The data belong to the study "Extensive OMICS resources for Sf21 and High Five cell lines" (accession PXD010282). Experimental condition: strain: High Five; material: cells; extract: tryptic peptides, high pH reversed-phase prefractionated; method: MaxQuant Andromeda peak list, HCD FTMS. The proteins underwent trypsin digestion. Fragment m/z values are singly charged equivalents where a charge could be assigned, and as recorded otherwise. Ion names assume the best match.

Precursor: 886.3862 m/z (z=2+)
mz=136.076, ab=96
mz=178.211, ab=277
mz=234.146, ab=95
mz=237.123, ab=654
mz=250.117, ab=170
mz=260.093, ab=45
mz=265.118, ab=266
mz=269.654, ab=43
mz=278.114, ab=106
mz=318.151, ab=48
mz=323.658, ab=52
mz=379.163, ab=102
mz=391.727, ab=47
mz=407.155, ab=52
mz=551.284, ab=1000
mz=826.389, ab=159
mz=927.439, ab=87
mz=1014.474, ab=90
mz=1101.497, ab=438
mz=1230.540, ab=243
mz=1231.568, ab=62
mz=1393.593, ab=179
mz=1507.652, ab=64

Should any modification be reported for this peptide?
No, nothing to report.

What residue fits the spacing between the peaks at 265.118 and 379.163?
For a gap of 114.045, the match is asparagine (N), with residue mass 114.043.

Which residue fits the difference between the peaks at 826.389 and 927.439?
Spacing 101.050 -> threonine (T), residue mass 101.048.

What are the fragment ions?
234.146 -> y2, 551.284 -> y5, 826.389 -> y8, 927.439 -> y9, 1014.474 -> y10, 1101.497 -> y11, 1230.540 -> y12, 1393.593 -> y13, 1507.652 -> y14, 265.118 -> b2, 379.163 -> b3, 237.123 -> a2, 250.117 -> int YN-CO, 278.114 -> int YN, 407.155 -> int NYE, 136.076 -> imm(Y)

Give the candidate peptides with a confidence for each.
TYNYESSTSSTPGYSK
Estimated confidence: 99%

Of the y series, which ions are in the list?
y2, y5, y8, y9, y10, y11, y12, y13 and y14.

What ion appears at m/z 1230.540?
The signal at m/z 1230.540 is annotated y12: the last 12 residues (ESSTSSTPGYSK), charge 1+.